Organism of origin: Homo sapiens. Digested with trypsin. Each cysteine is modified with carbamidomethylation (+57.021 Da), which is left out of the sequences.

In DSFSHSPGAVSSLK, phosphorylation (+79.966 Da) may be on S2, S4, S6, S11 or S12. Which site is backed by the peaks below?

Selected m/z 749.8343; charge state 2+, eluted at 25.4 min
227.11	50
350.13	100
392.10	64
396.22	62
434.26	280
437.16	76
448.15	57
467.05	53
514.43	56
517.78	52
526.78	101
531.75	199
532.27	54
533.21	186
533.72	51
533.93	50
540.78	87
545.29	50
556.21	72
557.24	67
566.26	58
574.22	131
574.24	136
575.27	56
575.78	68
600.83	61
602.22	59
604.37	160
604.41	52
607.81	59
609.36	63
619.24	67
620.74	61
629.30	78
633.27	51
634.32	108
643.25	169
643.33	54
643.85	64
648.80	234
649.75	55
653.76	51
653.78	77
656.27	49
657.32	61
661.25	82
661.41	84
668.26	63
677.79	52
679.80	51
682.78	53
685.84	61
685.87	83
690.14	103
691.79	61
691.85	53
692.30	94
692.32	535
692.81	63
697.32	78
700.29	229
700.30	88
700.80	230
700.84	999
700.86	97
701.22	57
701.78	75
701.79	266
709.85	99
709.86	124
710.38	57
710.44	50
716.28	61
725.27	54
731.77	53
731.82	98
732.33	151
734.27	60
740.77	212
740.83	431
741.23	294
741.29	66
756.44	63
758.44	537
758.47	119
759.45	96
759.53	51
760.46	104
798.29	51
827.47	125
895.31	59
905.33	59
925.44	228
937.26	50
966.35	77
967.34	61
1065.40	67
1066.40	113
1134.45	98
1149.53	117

Result: site S6, DSFSHS[+79.9663]PGAVSSLK. There is a fit between y10^2+ at 531.75, b5 at 574.22 and y9 at 925.44 and S6, and none between y10^2+ at 531.75, b5 at 574.22 and y9 at 925.44 and S4. The observation of y10^2+ at 531.75, y12^2+ at 648.80 and y9 at 925.44 is consistent with S6 and inconsistent with S2. Agreement with y4 at 434.26, b6 at 741.23 and y8 at 758.44 is found for S6 but not for S11.

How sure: near certain, 99%
Peak assignments:
350.13: b3
392.10: SHS[+79.9663] internal
434.26: y4
437.16: b4
448.15: b8^2+
531.75: y10^2+
533.21: b10^2+
556.21: b5-H2O
566.26: y11-H2O^2+
574.22: b5
575.27: y11^2+
604.37: y6
643.25: b6-H3PO4
643.33: y13-H3PO4^2+
648.80: y12^2+
692.32: y13^2+
700.84: parent-H3PO4^2+
740.83: parent-H2O^2+
741.23: b6
758.44: y8
827.47: y9-H3PO4
895.31: b8
925.44: y9
966.35: b9
1065.40: b10
1149.53: y11